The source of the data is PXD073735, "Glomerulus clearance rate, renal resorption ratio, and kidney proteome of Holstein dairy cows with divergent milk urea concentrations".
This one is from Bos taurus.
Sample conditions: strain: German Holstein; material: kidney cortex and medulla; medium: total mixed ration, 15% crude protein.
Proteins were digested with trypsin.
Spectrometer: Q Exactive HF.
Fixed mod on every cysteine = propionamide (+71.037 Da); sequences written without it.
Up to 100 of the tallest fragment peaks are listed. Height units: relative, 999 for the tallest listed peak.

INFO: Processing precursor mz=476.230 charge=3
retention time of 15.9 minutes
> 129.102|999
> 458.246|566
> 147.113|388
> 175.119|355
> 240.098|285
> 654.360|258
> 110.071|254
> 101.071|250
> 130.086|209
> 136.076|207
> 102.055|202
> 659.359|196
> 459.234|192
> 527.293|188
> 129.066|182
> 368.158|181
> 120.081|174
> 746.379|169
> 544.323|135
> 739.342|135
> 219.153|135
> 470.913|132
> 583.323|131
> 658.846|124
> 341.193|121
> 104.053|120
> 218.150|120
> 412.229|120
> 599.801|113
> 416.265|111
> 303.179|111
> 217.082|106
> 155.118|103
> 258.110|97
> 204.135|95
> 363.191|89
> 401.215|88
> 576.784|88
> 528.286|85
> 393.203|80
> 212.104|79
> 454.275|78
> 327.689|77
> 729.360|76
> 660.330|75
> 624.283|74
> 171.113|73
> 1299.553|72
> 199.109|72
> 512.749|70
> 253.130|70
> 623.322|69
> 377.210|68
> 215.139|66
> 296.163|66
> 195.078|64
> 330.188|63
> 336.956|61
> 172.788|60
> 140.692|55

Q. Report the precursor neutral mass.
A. Evaluating 3 × (m/z − 1.00728) gives 1425.668 Da.

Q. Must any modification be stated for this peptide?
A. Negative.

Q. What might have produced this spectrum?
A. EQQQQMAELHGK
Certainty: 99%
Alternatives: nothing close

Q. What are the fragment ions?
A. y1-18 129.102, y1 147.113, b2-18 240.098, y6 654.360, H immonium 110.071, Q immonium 101.071, y1-17 130.086, a1 102.055, b3-18 368.158, y5 583.323, y3 341.193, M immonium 104.053, b2 258.110, y2 204.135, y10-17^2+ 576.784, y7^2+ 393.203, y4 454.275, b5-18 624.283, y9-17^2+ 512.749

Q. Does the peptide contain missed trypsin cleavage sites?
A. None.

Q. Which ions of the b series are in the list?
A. b2.